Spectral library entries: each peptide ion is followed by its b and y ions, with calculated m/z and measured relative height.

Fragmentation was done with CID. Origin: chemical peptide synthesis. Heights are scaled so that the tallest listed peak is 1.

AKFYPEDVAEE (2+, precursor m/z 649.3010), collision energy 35
788.33 1.00 (y7)
510.27 0.78 (b4)
575.77 0.38 (b10++)
950.46 0.31 (b8)
1021.50 0.29 (b9)
1150.54 0.27 (b10)
511.25 0.24 (b9++)
951.39 0.20 (y8)
562.24 0.12 (y5)
736.37 0.09 (b6)
851.39 0.09 (b7)
348.14 0.08 (y3)
1098.46 0.06 (y9)
277.10 0.05 (y2)
607.32 0.05 (b5)
691.28 0.05 (y6)
447.21 0.04 (y4)
347.21 0.02 (b3)
475.73 0.02 (b8++)
200.14 0.01 (b2)

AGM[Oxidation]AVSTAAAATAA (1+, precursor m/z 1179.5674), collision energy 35
1090.52 1.00 (b13)
1019.48 0.71 (b12)
847.40 0.39 (b10)
918.43 0.27 (b11)
776.36 0.23 (b9)
705.32 0.19 (b8)
904.47 0.06 (y11)
347.14 0.03 (b4)
734.37 0.03 (y9)
634.29 0.02 (b7)

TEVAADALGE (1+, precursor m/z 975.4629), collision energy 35
771.39 1.00 (b8)
828.41 0.81 (b9)
658.30 0.28 (b7)
646.30 0.10 (y7)
587.27 0.08 (b6)
745.37 0.08 (y8)
472.24 0.04 (b5)
504.23 0.04 (y5)
575.27 0.04 (y6)
874.42 0.02 (y9)
330.17 0.01 (b3)

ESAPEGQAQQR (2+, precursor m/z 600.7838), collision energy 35
457.23 1.00 (y8++)
492.75 0.20 (y9++)
502.27 0.17 (y4)
687.35 0.14 (y6)
913.45 0.14 (y8)
431.24 0.09 (y3)
303.18 0.08 (y2)
175.12 0.02 (y1)
514.21 0.02 (b5)
630.33 0.02 (y5)
770.33 0.02 (b8)
816.40 0.02 (y7)
536.26 0.01 (y10++)
699.29 0.01 (b7)
898.39 0.01 (b9)
1026.45 0.01 (b10)